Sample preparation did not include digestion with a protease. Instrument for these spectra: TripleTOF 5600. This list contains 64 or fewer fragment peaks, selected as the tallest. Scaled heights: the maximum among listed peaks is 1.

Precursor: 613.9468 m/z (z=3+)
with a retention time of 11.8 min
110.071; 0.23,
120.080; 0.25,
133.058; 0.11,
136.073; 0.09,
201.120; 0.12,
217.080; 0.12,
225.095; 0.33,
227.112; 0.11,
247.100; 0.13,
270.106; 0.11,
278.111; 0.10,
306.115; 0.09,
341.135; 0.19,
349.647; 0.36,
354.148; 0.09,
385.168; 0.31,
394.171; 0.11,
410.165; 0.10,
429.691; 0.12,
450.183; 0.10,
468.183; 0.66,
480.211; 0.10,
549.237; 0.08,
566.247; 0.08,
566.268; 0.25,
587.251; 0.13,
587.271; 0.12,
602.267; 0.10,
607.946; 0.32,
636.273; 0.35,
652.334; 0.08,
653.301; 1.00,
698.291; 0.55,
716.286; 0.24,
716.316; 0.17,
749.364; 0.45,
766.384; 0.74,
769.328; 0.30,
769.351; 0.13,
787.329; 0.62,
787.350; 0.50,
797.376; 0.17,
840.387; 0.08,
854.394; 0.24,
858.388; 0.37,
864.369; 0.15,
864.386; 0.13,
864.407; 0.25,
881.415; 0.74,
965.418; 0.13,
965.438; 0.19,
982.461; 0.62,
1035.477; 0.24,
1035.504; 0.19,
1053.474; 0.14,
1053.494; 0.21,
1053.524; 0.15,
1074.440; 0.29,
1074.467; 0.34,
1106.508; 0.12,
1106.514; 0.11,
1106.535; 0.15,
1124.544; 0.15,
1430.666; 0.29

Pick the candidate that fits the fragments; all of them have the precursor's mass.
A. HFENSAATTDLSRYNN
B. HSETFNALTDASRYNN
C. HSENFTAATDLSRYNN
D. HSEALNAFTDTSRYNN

Which one? C, HSENFTAATDLSRYNN.

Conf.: very strong
Annotated peaks: immonium H at 110.071, immonium F at 120.080, y1 at 133.058, immonium Y at 136.073, int(LS) at 201.120, int(SE) at 217.080, b2 at 225.095, y2 at 247.100, int(YN) at 278.111, b6-H2O++ at 349.647, b3 at 354.148, b7-H2O++ at 385.168, b7++ at 394.171, y3 at 410.165, b8++ at 429.691, b4-H2O at 450.183, b4 at 468.183, b9++ at 480.211, y4-NH3 at 549.237, y4 at 566.268, prec-H2O+++ at 607.946, y5-NH3 at 636.273, y5 at 653.301, b6-H2O at 698.291, b6 at 716.286, y6-NH3 at 749.364, y6 at 766.384, b7-H2O at 769.328, b7 at 787.329, b14++ at 797.376, b8-H2O at 840.387, b15++ at 854.394, b8 at 858.388, y7-NH3 at 864.386, y7 at 881.415, y8-NH3 at 965.438, y8 at 982.461, y9-H2O at 1035.477, y9 at 1053.494, b10 at 1074.440, y10-H2O at 1106.514, y10 at 1124.544, b13 at 1430.666